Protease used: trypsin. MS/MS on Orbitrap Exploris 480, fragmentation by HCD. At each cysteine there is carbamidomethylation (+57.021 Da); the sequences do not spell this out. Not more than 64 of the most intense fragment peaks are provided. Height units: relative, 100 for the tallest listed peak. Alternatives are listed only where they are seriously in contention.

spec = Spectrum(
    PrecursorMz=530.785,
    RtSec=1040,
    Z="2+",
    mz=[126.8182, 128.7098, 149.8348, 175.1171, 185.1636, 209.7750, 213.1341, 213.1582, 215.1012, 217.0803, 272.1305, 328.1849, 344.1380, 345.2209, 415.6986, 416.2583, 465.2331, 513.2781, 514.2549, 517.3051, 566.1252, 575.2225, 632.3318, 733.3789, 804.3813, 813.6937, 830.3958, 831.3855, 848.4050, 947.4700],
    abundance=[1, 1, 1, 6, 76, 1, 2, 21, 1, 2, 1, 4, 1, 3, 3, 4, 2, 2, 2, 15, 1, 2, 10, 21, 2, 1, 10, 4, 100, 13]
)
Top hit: LVDTDTAAVR
Chance of being right: 99%
Monoisotopic mass: 1059.5560 Da | Matched intensity: 94% | Bond coverage: 8 of 9 | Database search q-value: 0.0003 | Precursor neutral mass: 1059.555 Da
Peak labels: y8 = 848.4050 | a2 = 185.1636 | b2 = 213.1582 | y7 = 733.3789 | y5 = 517.3051 | y9 = 947.4700 | y6 = 632.3318 | y8-H2O = 830.3958 | y1 = 175.1171 | y4 = 416.2583 | b3 = 328.1849 | y8-NH3 = 831.3855 | y3 = 345.2209 | y8-H2O(2+) = 415.6986 | y9-H2O(2+) = 465.2331 | int. DT = 217.0803 | int. VD = 215.1012